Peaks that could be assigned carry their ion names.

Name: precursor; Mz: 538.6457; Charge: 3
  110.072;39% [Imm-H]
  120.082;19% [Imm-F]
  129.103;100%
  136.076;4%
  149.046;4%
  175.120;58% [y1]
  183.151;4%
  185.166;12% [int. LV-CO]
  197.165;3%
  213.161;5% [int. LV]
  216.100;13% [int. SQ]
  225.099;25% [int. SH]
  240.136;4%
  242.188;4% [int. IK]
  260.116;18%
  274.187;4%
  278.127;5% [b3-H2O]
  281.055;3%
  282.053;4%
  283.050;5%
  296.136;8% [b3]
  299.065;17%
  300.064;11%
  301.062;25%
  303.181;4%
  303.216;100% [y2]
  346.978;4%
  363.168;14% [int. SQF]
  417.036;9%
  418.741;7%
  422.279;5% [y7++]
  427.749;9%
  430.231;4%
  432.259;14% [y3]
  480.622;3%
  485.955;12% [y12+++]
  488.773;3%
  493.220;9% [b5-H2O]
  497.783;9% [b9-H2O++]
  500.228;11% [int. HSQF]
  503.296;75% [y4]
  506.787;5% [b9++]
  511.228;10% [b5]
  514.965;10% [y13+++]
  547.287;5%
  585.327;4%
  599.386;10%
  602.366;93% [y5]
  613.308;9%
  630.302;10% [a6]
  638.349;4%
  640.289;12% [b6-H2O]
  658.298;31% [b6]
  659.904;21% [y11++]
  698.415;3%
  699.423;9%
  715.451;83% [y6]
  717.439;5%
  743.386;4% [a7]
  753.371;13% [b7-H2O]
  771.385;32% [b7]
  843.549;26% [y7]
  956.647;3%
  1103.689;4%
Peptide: ASHSQFIKLVAEKR
Estimated confidence: high
Not ruled out: none in contention
Mods: none
Molecular formula: C72H120N22O20
Calculated monoisotopic mass: 1612.9049 Da
Mass error: +6.4 ppm
Intensity explained: 72%
Bonds covered: 12 of 13
Organism: Homo sapiens
Order taken from the database: S4-Q5

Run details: Sample organism: Homo sapiens. These are HCD spectra.